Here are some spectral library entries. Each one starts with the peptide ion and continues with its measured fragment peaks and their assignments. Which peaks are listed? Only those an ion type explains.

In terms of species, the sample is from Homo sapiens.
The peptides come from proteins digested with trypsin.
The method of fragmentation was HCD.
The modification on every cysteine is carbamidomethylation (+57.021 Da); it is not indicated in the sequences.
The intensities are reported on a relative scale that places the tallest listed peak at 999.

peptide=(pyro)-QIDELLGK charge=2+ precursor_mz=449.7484
    mz 129.103 intensity 178 <y1-H2O>
    mz 130.087 intensity 66 <y1-NH3>
    mz 147.113 intensity 159 <y1>
    mz 186.124 intensity 109 <y2-H2O>
    mz 187.108 intensity 26 <y2-NH3>
    mz 197.129 intensity 836 <a2>
    mz 204.135 intensity 999 <y2>
    mz 217.083 intensity 87 <int(DE-CO)>
    mz 225.124 intensity 192 <b2>
    mz 245.078 intensity 810 <int(DE)>
    mz 312.156 intensity 66 <a3>
    mz 317.219 intensity 520 <y3>
    mz 328.686 intensity 40 <y6-H2O(2+)>
    mz 340.150 intensity 350 <b3>
    mz 358.161 intensity 212 <int(IDE)>
    mz 430.303 intensity 378 <y4>
    mz 441.201 intensity 75 <a4>
    mz 469.194 intensity 318 <b4>
    mz 541.337 intensity 101 <y5-H2O>
    mz 559.347 intensity 179 <y5>
    mz 656.359 intensity 70 <y6-H2O>
    mz 674.374 intensity 442 <y6>
How sure: high